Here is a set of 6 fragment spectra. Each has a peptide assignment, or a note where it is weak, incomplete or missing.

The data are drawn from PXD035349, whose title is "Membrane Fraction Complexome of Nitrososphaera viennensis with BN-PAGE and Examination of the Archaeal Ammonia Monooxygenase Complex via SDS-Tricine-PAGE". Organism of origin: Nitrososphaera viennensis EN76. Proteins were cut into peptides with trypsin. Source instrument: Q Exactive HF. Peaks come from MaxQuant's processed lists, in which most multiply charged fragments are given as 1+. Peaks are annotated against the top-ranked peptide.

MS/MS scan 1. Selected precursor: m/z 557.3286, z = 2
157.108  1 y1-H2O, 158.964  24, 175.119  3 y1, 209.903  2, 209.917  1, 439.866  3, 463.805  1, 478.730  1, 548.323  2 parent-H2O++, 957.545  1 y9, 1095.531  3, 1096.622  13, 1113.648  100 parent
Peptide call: RIASKPQASR (confidence 60%)

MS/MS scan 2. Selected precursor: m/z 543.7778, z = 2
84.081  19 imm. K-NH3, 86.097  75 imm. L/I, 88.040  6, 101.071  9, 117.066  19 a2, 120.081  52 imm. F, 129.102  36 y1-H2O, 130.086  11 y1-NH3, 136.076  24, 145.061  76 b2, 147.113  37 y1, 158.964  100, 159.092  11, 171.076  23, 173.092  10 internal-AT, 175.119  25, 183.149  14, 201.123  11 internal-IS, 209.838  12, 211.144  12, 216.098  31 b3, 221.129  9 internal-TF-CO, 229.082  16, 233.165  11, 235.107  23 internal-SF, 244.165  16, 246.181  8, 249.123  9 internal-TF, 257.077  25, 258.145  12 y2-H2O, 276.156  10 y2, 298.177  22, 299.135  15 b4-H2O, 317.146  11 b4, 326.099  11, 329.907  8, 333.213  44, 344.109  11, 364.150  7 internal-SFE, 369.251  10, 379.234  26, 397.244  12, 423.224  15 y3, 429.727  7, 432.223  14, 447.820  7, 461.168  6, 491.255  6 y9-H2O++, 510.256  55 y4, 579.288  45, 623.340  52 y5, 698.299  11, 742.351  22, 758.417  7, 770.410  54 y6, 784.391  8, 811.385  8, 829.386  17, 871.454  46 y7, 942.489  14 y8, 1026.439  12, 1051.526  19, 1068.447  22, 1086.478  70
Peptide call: SGATFISFEK (confidence 99%)
Molecular formula: C50H75N11O16
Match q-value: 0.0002
Species: Nitrososphaera viennensis

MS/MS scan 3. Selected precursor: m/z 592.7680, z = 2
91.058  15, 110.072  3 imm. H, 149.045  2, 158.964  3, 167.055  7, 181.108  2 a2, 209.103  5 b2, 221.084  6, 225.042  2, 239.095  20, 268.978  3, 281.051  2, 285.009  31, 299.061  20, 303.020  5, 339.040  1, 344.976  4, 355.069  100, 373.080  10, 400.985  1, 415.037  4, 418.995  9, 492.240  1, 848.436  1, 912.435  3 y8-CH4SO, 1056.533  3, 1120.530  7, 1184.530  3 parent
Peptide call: HAAEAHVM(ox)M(ox)R (confidence 60%)

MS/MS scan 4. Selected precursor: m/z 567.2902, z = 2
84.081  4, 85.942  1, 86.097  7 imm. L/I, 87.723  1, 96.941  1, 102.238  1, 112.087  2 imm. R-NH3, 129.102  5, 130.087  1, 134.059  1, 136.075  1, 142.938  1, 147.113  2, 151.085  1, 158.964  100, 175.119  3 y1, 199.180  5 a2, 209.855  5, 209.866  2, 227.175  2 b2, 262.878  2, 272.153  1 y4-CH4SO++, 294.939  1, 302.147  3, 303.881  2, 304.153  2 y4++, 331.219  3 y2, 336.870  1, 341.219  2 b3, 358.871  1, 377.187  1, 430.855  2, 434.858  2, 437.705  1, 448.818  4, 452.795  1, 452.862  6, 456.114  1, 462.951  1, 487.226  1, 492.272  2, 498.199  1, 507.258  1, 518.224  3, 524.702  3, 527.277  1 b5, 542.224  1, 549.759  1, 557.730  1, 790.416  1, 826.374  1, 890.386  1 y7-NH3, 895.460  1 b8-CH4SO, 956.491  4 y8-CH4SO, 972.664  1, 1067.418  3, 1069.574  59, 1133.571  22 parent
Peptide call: ILNADM(ox)ERR (confidence 90%)
Molecular formula: C45H80N16O16S
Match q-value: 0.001
Species: Nitrososphaera viennensis

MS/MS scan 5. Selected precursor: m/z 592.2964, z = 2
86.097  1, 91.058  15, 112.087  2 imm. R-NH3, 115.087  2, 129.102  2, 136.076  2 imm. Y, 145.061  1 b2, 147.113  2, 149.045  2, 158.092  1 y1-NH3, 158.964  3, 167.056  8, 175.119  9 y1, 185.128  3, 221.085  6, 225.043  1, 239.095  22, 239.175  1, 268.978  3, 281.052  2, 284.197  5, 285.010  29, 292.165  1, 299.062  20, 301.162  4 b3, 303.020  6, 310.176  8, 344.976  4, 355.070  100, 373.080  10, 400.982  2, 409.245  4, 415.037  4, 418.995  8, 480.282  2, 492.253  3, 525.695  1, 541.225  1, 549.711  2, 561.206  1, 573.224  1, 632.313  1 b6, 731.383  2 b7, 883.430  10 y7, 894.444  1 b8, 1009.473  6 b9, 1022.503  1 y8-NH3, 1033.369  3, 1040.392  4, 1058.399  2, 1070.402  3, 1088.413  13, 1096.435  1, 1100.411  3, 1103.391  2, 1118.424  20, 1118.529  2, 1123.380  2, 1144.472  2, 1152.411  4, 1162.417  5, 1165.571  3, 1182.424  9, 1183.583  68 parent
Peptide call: GSRPAYVYDR (confidence 90%)
Molecular formula: C52H78N16O16
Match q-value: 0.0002
Species: Nitrososphaera viennensis

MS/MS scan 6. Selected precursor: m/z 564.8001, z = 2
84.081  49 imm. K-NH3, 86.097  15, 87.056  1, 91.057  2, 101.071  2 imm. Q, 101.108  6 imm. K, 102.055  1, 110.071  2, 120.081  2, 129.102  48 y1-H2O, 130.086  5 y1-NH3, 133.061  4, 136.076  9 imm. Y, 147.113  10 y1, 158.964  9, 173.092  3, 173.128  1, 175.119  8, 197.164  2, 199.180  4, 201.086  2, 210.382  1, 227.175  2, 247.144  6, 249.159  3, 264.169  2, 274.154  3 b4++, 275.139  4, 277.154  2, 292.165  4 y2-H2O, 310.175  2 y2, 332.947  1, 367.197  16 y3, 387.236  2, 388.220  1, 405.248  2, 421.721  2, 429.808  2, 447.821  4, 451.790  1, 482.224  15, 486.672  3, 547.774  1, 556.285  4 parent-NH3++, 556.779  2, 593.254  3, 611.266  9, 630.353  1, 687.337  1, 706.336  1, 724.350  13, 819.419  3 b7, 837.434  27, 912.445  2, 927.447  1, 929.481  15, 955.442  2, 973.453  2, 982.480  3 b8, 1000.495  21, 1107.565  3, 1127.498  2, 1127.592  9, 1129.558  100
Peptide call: ARRYSQGYK (confidence 90%)
Molecular formula: C49H77N17O14
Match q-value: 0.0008
Species: Nitrososphaera viennensis